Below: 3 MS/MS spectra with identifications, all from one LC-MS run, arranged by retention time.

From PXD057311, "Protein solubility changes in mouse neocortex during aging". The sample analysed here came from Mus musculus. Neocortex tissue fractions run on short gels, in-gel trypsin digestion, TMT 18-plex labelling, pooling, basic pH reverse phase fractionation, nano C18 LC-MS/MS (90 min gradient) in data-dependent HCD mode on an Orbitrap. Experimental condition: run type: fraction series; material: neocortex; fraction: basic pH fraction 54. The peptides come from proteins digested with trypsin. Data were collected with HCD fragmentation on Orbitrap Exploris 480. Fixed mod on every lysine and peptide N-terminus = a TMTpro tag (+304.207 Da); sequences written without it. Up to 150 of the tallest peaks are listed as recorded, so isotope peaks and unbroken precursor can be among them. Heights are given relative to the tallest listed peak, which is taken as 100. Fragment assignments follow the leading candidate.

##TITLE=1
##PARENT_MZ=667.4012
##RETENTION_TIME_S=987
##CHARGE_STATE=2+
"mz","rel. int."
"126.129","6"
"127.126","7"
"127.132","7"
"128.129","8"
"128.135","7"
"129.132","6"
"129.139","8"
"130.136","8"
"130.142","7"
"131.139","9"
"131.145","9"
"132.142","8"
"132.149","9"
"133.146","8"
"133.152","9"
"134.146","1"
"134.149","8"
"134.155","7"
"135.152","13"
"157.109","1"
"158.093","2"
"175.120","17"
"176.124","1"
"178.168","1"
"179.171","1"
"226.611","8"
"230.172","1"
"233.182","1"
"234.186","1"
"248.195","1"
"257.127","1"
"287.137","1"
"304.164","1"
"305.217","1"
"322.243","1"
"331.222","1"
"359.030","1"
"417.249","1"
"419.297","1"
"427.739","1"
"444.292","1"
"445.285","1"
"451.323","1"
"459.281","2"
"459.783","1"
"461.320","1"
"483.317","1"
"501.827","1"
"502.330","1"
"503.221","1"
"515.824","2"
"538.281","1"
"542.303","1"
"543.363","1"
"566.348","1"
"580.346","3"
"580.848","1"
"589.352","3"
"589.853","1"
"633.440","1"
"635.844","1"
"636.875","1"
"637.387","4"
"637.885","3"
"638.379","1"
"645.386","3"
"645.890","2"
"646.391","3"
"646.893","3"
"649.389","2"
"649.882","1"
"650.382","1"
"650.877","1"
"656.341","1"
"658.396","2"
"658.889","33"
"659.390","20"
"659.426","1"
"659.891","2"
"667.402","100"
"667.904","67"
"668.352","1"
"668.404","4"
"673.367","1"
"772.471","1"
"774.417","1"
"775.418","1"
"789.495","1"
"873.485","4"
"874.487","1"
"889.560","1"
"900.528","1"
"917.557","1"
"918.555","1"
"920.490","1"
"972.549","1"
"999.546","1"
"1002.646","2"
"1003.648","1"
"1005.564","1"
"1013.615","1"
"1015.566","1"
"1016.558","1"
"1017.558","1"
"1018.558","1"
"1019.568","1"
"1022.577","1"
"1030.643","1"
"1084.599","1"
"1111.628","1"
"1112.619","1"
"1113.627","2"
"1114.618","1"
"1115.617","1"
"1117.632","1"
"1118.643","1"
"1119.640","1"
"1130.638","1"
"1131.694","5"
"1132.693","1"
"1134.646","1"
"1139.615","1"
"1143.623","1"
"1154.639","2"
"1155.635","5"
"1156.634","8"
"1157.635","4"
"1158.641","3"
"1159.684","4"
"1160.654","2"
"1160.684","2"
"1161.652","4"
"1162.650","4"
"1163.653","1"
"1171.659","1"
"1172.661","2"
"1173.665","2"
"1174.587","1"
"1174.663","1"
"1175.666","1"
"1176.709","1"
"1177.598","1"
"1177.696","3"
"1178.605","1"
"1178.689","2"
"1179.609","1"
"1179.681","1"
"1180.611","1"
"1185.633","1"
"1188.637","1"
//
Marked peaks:
y1 +R 175.120
y2 +E 304.164
y3 +L 417.249
y5 +QQ 673.367
y6 +T 774.417
y7 +V 873.485
b1 +R 461.320
b4 +VTQ 789.495
b5 +Q 917.557
b5 2+ 459.281
b6 +L 1030.643
b6 2+ 515.824
b7 +E 1159.684
b7 2+ 580.346
y1-H2O 157.109
y1-NH3 158.093
y2-NH3 287.137
y5-NH3 656.341
b2-NH3 543.363
b4-NH3 772.471
b5-NH3 900.528
b6-NH3 1013.615
a3 633.440
a5 889.560
a6 1002.646
a7 1131.694
precursor-H2O 2+ 658.396
precursor-NH3 2+ 658.889
precursor 2+ 667.402
int. QQ 257.127
cleaved tag 305.217
tag reporter 126.129
tag reporter 127.126
tag reporter 127.132
tag reporter 128.129
tag reporter 128.135
tag reporter 129.132
tag reporter 129.139
tag reporter 130.136
tag reporter 130.142
tag reporter 131.139
tag reporter 131.145
tag reporter 132.142
tag reporter 132.149
tag reporter 133.146
tag reporter 133.152
tag reporter 134.146
tag reporter 134.149
tag reporter 134.155
tag reporter 135.152
y1 13C 176.124
b5 2+ 13C 459.783
b7 2+ 13C 580.848
precursor-NH3 2+ 13C 659.390
precursor-NH3 2+ 13C2 659.891
precursor 2+ 13C 667.904
precursor 2+ 13C2 668.404
y6 13C 775.418
y7 13C 874.487
b5 13C 918.555
a6 13C 1003.648
a7 13C 1132.693
b7 13C 1160.684
Assignment: RVTQQLER (0.99)
Elemental formula: C50[13C]7H101N17[15N]2O17 | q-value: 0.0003 | Protein match: Charged multivesicular body protein 6 (Chmp6, P0C0A3) | Protein positions: 36-43 | Taxon: Mus musculus

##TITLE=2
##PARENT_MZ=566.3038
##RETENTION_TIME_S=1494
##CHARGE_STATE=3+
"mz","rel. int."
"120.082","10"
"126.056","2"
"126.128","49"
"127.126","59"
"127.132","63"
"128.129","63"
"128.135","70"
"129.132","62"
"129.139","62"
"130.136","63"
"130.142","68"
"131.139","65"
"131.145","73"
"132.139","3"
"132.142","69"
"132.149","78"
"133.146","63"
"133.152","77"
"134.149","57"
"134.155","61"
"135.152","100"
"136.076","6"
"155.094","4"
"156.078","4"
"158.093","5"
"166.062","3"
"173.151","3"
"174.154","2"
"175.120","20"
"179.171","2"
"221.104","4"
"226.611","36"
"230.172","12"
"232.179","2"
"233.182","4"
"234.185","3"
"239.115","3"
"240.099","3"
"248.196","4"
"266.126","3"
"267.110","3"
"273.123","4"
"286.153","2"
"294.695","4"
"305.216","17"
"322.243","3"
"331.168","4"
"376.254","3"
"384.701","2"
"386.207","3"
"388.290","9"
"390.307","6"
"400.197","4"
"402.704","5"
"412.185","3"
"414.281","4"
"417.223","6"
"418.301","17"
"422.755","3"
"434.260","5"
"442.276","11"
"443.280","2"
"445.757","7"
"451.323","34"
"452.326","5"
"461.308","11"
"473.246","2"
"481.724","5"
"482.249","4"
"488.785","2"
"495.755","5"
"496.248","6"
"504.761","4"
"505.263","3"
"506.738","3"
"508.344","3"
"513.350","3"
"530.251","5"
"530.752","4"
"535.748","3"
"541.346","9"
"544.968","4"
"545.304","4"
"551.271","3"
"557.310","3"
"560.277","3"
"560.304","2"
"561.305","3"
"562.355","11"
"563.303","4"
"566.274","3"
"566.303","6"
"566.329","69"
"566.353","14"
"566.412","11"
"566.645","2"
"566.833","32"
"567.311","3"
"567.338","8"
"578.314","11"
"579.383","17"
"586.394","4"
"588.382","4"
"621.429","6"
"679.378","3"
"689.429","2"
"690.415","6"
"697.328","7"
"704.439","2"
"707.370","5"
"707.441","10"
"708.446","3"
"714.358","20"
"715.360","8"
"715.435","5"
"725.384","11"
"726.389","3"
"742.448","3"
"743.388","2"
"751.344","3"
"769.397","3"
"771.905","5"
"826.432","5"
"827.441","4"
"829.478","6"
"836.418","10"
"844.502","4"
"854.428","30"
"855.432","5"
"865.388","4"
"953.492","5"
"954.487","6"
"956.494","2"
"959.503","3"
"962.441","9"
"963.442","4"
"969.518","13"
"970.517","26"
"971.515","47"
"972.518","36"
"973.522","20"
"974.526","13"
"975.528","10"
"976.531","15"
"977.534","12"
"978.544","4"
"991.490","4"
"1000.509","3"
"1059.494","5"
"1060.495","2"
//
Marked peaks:
y1 +R 175.120
y6 751.344
y7 +N 865.388
y8 +P 962.441
y8 2+ 481.724
y9 +P 1059.494
y9 2+ 530.251
b1 +H 442.276
b2 +V 541.346
y1-NH3 158.093
y2-H2O 286.153
y3-H2O 400.197
a1 414.281
a2 513.350
precursor 3+ 566.303
cleaved tag 305.216
tag reporter 126.128
tag reporter 127.126
tag reporter 127.132
tag reporter 128.129
tag reporter 128.135
tag reporter 129.132
tag reporter 129.139
tag reporter 130.136
tag reporter 130.142
tag reporter 131.139
tag reporter 131.145
tag reporter 132.139
tag reporter 132.142
tag reporter 132.149
tag reporter 133.146
tag reporter 133.152
tag reporter 134.149
tag reporter 134.155
tag reporter 135.152
b1 13C 443.280
y9 2+ 13C 530.752
y8 13C 963.442
y9 13C 1060.495
Assignment: HVPPPNMTTNER (0.90)
Elemental formula: C66[13C]7H118N20[15N]2O22S | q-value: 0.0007 | Protein match: Transcriptional regulator ERG (Erg, P81270) | Protein positions: 119-130 | Taxon: Mus musculus
Probably mixed in: LPAENQR [z=2] - y3 417.223, b3 586.394, y6 714.358, b4 715.435, b5 829.478

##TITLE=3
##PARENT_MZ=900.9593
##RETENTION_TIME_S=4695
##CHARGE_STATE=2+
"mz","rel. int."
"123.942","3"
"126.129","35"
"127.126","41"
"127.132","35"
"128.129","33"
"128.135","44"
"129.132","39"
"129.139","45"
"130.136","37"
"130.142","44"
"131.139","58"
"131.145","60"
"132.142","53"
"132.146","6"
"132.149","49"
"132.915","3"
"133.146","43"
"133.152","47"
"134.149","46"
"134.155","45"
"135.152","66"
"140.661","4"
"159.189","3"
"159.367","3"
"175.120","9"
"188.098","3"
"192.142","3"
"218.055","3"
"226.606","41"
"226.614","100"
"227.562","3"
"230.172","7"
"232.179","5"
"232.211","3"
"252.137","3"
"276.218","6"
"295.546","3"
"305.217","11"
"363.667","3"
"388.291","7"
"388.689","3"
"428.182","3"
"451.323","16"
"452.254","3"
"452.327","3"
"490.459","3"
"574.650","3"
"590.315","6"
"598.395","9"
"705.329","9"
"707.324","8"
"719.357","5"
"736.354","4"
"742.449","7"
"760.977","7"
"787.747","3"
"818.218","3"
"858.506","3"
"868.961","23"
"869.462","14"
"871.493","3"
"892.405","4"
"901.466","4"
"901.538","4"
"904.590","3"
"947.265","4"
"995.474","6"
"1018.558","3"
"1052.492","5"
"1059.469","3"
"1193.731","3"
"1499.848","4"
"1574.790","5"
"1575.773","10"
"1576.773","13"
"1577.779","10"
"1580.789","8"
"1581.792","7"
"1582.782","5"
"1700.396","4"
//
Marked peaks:
y1 +K 451.323
y2 +F 598.395
y4 +GS 742.449
y5 +E 871.493
y6 +F 1018.558
b1 +M[+15.9949] 452.254
b6 1059.469
b3-CH4SO 590.315
b4-CH4SO 719.357
b6-CH4SO 995.474
b7-CH4SO 1052.492
precursor-CH4SO 2+ 868.961
cleaved tag 305.217
tag reporter 126.129
tag reporter 127.126
tag reporter 127.132
tag reporter 128.129
tag reporter 128.135
tag reporter 129.132
tag reporter 129.139
tag reporter 130.136
tag reporter 130.142
tag reporter 131.139
tag reporter 131.145
tag reporter 132.142
tag reporter 132.146
tag reporter 132.149
tag reporter 133.146
tag reporter 133.152
tag reporter 134.149
tag reporter 134.155
tag reporter 135.152
y1 13C 452.327
precursor-CH4SO 2+ 13C 869.462
Assignment: M[+15.9949]SDEFEGSFK (0.90)
Elemental formula: C67[13C]14H123N13[15N]4O26S | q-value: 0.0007 | Protein match: Bcl2-associated agonist of cell death (Bad, Q61337) | Protein positions: 154-163 | Taxon: Mus musculus